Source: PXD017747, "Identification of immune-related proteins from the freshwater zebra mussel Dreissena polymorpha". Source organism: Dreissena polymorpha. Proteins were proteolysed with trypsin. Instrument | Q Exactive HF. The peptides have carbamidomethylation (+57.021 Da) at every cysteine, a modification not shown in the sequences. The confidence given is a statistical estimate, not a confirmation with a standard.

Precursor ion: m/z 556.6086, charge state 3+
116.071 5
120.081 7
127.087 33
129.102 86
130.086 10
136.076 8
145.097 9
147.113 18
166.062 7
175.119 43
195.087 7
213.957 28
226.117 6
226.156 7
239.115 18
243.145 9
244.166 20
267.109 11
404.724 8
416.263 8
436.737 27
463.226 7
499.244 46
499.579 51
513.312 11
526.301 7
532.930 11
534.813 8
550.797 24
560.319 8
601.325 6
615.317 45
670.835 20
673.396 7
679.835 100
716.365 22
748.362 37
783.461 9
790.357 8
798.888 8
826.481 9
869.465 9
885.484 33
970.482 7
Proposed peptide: ATHEEIDRGNEIQR
Posterior probability: 0.99
Precursor error: +1.0 ppm | Cleavages seen: 9 of 13 | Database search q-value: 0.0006 | From protein: C2 DOCK-type domain-containing protein (DPMN_091728, A0A9D4QZI0) | Residues: 206-219 | Order taken from the database: I6-D7, G9-E11, I12-Q13
Marked peaks: 679.835 = y11^2+, 499.579 = y12^3+ M+1, 499.244 = y12^3+, 615.317 = y10^2+, 175.119 = y1, 748.362 = y12^2+, 436.737 = y7^2+, 550.797 = y9^2+, 716.365 = y6, 670.835 = y11-H2O^2+, 239.115 = int(TH), 267.109 = int(HE), 532.930 = y13^3+, 145.097 = a2, 798.888 = y13^2+, 416.263 = y3, 970.482 = y8-NH3